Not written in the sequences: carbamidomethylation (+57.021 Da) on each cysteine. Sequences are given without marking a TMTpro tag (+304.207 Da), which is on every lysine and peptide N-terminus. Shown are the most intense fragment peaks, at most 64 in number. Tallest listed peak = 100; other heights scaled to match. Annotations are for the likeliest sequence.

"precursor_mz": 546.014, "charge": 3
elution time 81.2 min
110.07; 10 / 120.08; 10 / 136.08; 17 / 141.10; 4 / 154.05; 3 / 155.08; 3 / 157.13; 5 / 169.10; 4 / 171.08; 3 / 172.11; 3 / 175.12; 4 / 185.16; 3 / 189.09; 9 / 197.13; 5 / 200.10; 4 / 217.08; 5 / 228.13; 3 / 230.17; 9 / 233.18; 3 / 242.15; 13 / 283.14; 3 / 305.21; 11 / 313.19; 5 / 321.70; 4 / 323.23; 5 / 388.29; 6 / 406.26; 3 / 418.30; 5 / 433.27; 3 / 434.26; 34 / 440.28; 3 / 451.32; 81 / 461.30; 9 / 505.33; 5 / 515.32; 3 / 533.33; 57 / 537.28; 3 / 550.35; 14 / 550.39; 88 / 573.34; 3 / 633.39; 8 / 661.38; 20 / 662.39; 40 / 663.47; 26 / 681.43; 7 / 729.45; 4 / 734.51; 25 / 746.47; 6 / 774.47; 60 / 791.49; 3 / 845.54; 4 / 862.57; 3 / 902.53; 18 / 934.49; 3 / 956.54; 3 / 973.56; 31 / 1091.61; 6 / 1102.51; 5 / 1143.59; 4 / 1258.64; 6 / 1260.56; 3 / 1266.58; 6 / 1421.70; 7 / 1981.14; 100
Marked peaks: 172.11 = int. QA-CO, 200.10 = int. QA, 228.13 = int. VQ, 242.15 = int. QL, 305.21 = cleaved tag, 313.19 = int. LQA, 406.26 = a1, 434.26 = b1, 451.32 = y1, 505.33 = a2, 515.32 = b2-H2O, 533.33 = b2, 550.39 = y2, 633.39 = a3, 661.38 = b3, 663.47 = y3, 734.51 = y4, 746.47 = a4, 774.47 = b4, 845.54 = y5-NH3, 862.57 = y5, 902.53 = b5, 956.54 = b6-NH3, 973.56 = b6
Sequence: EVQLQAIVK (99%)
Monoisotopic mass: 1635.0216 Da | Explained intensity: 59% | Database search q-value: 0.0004 | Protein match: S-phase cyclin A-associated protein in the ER (Scaper, A0ABK0M1U7) | Species: Rattus norvegicus | Stretches of unproven order: none

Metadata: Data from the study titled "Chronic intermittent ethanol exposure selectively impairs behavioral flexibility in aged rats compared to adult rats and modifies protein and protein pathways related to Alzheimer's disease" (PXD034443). The sample originates from Rattus norvegicus. Experimental condition: material: hippocampus; time: young adult (8 weeks old at start); tmt mix: ethanol gavage and water gavage rats; fraction: 7. Proteolysis: trypsin. The mass spectrometer was Q Exactive HF.